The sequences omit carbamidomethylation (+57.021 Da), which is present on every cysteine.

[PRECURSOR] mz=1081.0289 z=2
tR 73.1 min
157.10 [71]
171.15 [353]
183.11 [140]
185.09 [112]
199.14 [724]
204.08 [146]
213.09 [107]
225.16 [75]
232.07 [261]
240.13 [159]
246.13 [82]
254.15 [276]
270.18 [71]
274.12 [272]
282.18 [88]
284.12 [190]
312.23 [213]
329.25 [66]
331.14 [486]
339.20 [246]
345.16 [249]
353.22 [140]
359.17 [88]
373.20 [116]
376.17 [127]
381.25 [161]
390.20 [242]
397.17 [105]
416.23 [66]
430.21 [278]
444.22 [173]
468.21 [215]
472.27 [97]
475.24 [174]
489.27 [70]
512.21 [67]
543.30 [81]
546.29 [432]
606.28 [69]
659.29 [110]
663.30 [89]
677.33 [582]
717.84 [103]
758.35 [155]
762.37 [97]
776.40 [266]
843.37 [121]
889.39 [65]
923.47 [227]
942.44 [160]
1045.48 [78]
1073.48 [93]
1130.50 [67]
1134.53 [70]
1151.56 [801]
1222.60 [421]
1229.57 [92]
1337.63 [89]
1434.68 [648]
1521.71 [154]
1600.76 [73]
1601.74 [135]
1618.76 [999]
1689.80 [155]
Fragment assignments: y(3) +NEK 390.20, y(4) +V 489.27, y(5) +G 546.29, y(6) +M 677.33, y(7) +V 776.40, y(8) +F 923.47, y(10) +PM 1151.56, y(11) +A 1222.60, y(12) +D 1337.63, y(13) +P 1434.68, y(13)++ 717.84, y(14) +S 1521.71, y(15) +P 1618.76, y(16) +A 1689.80, b(2) +VV 199.14, b(3) +I 312.23, b(5) +CA 543.30, y(10)-NH3 1134.53, y(15)-H2O 1600.76, y(15)-NH3 1601.74, a(2) 171.15, internal-GV 157.10, internal-PS 185.09, internal-CA-CO 204.08, internal-PD 213.09, internal-CA 232.07, internal-IC-CO 246.13, internal-IC 274.12, internal-PDA 284.12, internal-ICA 345.16, internal-PMF 376.17, internal-PSPD 397.17, internal-PSPDA 468.21, internal-PMFV 475.24, internal-PMFVM 606.28, internal-PDAPMF 659.29, internal-PMFVMG 663.30
Suggested sequence: VVICAPSPDAPMFVMGVNEK
Confidence: 0.99
PTMs: only the fixed ones; Chemical formula: C95H153N23O28S3; Monoisotopic mass: 2160.0418 Da; Precursor mass error: +0.7 ppm; Share of listed intensity explained: 71%; Bond coverage: 15 of 19; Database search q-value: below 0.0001; Residues whose order the peaks leave open: P11-M12, N18-K20

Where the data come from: This sample is of Ovis aries origin. Recorded for this sample: strain: hair sheep. The digest was prepared with trypsin. Data acquired on Q Exactive Plus.